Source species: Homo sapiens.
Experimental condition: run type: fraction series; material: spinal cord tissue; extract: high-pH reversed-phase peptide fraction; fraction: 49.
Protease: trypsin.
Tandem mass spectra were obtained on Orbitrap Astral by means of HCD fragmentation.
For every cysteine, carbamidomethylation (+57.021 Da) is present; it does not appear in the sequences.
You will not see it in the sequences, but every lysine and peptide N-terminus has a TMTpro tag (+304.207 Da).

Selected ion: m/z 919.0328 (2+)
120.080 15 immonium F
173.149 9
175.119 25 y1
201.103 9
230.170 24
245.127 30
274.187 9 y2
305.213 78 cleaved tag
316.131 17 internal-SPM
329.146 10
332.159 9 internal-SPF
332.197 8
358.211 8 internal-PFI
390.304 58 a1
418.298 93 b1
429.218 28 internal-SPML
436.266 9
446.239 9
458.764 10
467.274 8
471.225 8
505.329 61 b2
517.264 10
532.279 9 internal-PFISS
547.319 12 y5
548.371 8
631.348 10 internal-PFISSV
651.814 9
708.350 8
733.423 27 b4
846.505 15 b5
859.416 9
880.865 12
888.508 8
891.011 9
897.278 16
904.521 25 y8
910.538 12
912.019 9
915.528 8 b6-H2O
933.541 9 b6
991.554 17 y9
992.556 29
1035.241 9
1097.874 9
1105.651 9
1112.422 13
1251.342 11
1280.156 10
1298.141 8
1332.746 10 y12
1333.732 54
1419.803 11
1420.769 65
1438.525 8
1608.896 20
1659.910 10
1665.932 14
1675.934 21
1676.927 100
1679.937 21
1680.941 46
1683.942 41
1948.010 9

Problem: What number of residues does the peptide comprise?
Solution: The peptide is 14 residues long.

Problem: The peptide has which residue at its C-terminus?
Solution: R, arginine.

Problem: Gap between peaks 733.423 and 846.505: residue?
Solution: Measured gap 113.082 versus residue mass 113.084: a match to leucine or isoleucine (L/I).

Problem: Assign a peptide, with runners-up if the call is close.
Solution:
#1 ISPMLSPFISSVVR (near certain)

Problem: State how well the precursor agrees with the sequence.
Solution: The m/z calculates to 919.0325, so the error is +0.4 ppm.

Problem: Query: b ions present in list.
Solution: b1, b2, b4, b5 and b6.